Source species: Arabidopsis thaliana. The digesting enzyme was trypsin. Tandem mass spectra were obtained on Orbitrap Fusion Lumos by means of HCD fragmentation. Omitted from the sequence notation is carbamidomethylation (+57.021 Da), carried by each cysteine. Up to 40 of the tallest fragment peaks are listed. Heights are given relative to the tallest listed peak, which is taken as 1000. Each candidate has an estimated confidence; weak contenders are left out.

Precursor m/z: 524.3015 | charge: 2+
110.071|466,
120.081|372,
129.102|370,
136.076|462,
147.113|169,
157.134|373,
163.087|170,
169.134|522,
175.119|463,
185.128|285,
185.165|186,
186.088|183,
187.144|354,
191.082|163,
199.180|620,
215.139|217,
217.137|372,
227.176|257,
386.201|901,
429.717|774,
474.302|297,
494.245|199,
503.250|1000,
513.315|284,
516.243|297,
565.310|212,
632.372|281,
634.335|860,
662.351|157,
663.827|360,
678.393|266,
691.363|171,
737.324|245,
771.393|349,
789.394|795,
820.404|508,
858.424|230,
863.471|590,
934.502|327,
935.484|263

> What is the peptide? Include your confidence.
{"LAGQINIYR": 0.99}

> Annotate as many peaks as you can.
ion	m/z
immonium Y	136.076
a2	157.134
y1	175.119
b2	185.128
y4	565.310
y5	678.393
y7	863.471
y8	934.502

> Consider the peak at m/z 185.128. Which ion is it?
The peak at m/z 185.128 is the ion b2, which here means the first 2 residues (LA), charge 1+.

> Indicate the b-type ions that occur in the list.
b2.